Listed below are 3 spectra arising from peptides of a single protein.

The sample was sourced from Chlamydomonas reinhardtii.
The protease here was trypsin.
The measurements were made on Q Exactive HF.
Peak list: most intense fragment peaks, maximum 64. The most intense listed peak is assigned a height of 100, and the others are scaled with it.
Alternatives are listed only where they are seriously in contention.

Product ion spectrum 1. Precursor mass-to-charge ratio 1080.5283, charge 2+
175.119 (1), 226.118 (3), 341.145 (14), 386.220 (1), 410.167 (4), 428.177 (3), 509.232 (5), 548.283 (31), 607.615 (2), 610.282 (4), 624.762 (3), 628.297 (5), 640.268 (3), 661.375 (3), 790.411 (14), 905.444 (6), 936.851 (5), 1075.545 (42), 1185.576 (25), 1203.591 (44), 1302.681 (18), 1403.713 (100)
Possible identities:
  ETPQDSVTVQGIDEIPFER | near certain
Annotated peaks:
  175.12 y1
  226.12 internal PQ
  341.15 internal PQD
  428.18 internal PQDS
  548.28 y4
  628.30 internal PQDSVT
  640.27 b6-18
  661.38 y5
  790.41 y6
  905.44 y7
  1075.55 y9
  1185.58 y10-18
  1203.59 y10
  1302.68 y11
  1403.71 y12

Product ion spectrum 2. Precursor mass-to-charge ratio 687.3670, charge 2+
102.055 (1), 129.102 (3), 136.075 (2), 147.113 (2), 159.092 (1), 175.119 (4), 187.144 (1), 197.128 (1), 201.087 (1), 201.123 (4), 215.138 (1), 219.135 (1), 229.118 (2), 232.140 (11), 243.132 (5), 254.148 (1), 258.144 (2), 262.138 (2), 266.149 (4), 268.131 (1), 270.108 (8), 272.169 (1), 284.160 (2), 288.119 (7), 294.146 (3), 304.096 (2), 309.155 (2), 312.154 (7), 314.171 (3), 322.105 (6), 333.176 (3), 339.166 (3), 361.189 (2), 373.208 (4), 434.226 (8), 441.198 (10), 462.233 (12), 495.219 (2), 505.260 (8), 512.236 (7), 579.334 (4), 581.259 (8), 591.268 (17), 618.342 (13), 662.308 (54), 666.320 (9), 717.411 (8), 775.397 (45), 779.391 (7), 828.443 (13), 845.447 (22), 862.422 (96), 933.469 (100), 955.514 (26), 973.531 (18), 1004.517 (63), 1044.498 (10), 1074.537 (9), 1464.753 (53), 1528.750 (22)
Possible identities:
  ATDIQQVLATADK | near certain
Annotated peaks:
  129.10 y1-18
  147.11 y1
  262.14 y2
  270.11 b3-18
  288.12 b3
  333.18 y3
  434.23 y4
  505.26 y5
  512.24 b5-17
  618.34 y6
  717.41 y7
  828.44 y8-17
  955.51 y9-18
  973.53 y9

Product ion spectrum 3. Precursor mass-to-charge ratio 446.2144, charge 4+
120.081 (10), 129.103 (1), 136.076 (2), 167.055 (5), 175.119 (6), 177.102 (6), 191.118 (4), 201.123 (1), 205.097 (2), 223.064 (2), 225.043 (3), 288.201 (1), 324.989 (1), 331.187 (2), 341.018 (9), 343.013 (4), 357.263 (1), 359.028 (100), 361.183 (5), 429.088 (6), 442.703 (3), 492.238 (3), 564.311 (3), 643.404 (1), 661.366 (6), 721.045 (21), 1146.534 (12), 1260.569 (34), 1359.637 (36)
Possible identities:
  GFAFVNYVHRDDADR | near certain
Annotated peaks:
  120.08 Imm-F
  136.08 Imm-Y
  175.12 y1
  177.10 a2
  205.10 b2
  361.18 y3
  442.70 y7(2+)
  492.24 y8(2+)
  1146.53 y9
  1260.57 y10
  1359.64 y11

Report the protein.
Eukaryotic translation initiation factor 3 subunit G (CHLRE_06g269450v5, A0A2K3DN75).

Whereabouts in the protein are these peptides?
ETPQDSVTVQGIDEIPFER (81-99), ATDIQQVLATADK (112-124), GFAFVNYVHRDDADR (243-257).

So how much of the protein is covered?
17% of the sequence (47 out of 283 residues).